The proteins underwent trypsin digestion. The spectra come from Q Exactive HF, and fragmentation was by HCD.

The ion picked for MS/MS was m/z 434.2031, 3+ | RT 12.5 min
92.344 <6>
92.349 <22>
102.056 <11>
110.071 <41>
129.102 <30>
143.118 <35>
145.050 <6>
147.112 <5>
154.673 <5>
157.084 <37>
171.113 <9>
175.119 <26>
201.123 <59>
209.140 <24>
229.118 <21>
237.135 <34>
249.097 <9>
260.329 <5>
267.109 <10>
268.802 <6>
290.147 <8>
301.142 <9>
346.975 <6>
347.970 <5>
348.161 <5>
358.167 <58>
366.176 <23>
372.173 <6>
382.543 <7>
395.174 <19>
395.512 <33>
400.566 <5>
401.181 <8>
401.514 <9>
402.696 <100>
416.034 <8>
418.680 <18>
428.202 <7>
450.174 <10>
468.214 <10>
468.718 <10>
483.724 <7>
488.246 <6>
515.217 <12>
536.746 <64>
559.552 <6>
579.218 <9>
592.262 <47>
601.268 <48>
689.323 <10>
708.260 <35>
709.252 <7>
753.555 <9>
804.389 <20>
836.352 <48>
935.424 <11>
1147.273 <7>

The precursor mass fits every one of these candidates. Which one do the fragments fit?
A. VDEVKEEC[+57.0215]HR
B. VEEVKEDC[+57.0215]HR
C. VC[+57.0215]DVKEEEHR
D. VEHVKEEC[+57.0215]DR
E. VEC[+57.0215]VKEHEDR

D
The b and y ions that match come to 2 for A, 5 for B, 3 for C, 13 for D and 5 for E.

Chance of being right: 99%
Labelled peaks:
y_8²⁺ 536.746
a_2 201.123
y_8³⁺ 358.167
y_9²⁺ 601.268
y_6 836.352
y_9-H2O²⁺ 592.262
imm(H) 110.071
y_5 708.260
int. HV 237.135
y_1 175.119
int. HV-CO 209.140
b_3 366.176
b_2 229.118
y_6²⁺ 418.680
y_7 935.424
imm(E) 102.056
y_3 450.174
y_7²⁺ 13C 468.718
y_7²⁺ 468.214
int. EH 267.109
y_4 579.218
y_9³⁺ 13C 401.514
int. EH-H2O 249.097
y_2 290.147
y_9³⁺ 401.181
p-H2O³⁺ 428.202
b_3-H2O 348.161